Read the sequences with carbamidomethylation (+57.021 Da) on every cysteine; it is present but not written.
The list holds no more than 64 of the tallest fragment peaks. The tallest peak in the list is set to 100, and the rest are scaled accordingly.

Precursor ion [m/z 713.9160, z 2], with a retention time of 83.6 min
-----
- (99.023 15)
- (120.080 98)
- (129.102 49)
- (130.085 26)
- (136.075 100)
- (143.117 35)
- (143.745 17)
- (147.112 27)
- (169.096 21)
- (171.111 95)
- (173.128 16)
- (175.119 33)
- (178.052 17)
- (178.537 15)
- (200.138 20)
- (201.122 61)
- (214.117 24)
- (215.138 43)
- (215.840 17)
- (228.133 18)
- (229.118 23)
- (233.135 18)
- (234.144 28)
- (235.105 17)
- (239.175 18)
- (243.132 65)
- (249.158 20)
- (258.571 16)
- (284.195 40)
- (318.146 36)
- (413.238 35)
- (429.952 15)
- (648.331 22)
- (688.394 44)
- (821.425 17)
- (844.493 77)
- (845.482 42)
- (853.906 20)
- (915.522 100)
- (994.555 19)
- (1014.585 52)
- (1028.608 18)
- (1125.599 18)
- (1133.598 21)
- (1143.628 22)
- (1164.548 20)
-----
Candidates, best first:
- AVLEVAGVQNVLSK - 99%
Chemical formula: C63H111N17O20; Theoretical neutral mass: 1425.8191 Da; Precursor error: -1.2 ppm; Explained intensity: 41%; Backbone bonds with an ion: 8 of 13; Neutral mass: 1425.817 Da; Order taken from the database: A1-V2, G7-V8, Q9-L12
Assignments: 147.112 y1+, 234.144 y2+, 688.394 y6+, 844.493 y8+, 915.522 y9+, 1014.585 y10+, 1143.628 y11+, 171.111 b2+, 284.195 b3+, 413.238 b4+, 129.102 y1-H2O+, 130.085 y1-NH3+, 143.117 a2+, 228.133 VAG internal

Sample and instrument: Sample details: organism: bacterioplankton community (unclassified bacteria); material: seawater, 0.2-3 µm filter fraction (free-living bacteria); setting: coastal North Sea, 1 m depth, spring phytoplankton bloom; time: sampling day 7; time of day: 9 pm (late); fraction: gel slice 19. The protein sample was treated with trypsin for digestion. Instrument: Q Exactive (fragmentation by HCD).